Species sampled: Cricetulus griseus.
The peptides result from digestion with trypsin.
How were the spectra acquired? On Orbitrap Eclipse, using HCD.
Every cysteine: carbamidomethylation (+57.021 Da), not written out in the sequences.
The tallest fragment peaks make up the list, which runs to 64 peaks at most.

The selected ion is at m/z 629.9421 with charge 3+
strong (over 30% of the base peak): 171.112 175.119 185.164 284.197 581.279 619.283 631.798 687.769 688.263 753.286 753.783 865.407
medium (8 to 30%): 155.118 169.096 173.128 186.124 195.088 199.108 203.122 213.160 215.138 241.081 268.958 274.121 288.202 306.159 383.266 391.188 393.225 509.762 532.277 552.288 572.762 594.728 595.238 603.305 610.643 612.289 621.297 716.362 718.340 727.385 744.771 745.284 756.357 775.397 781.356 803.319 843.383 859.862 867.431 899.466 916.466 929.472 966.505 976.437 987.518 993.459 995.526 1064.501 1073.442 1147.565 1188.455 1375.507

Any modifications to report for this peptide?
Negative.

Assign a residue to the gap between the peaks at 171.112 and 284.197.
Observed 113.085, residue mass 113.084, matched to leucine or isoleucine (L/I).

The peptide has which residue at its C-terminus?
R = arginine.

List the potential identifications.
GIIVMGEDDDSHPSEMR (near certain, 99%)

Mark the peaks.
619.283 y5; 753.783 y13 2+ iso1; 753.286 y13 2+; 284.197 b3; 687.769 y12 2+; 175.119 y1; 171.112 b2; 306.159 y2; 843.383 y7; 744.771 y13-NH3 2+; 594.728 y10 2+; 1073.442 y9; 1188.455 y10; 383.266 b4